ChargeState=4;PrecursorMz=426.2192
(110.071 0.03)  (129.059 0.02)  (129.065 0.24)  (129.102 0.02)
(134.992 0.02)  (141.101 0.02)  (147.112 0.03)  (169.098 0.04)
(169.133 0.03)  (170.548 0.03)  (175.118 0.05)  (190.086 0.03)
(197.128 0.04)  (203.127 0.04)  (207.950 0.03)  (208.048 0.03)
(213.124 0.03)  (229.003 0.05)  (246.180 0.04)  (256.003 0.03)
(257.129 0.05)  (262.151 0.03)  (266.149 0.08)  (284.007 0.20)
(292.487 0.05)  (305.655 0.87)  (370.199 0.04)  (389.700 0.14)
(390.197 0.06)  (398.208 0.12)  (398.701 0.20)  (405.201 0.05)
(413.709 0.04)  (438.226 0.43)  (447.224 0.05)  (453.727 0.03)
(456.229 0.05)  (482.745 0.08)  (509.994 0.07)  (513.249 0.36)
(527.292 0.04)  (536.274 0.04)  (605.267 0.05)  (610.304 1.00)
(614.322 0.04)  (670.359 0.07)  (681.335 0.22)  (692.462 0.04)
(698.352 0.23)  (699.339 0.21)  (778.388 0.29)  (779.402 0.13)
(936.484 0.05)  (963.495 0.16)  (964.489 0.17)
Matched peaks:
175.118 y1+
262.151 y2+
456.229 y4+
513.249 y5+
257.129 y5++
610.304 y6+
305.655 y6++
681.335 y7+
778.388 y8+
389.700 y8++
438.226 y9++
292.487 y9+++
129.065 b2+
413.709 b9++
405.201 b9-NH3++
453.727 b10-NH3++
141.101 internal PA-CO
169.098 internal PA
169.133 internal PV-CO
197.128 internal PV
266.149 internal PPA
110.071 Imm-H
Candidate sequences:
1) GAGNSSRPVPPAPGGHSR as its M+1 isotope: good
Theoretical neutral mass: 1699.8503 Da; Cleavages seen: 9 of 17; Observed mass: 1700.848 Da (M+1 peak); Residues whose order the peaks leave open: G1-A2, G3-V9, G15-H16

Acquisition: The sample is from Homo sapiens. The protein sample was treated with trypsin for digestion. These are HCD spectra.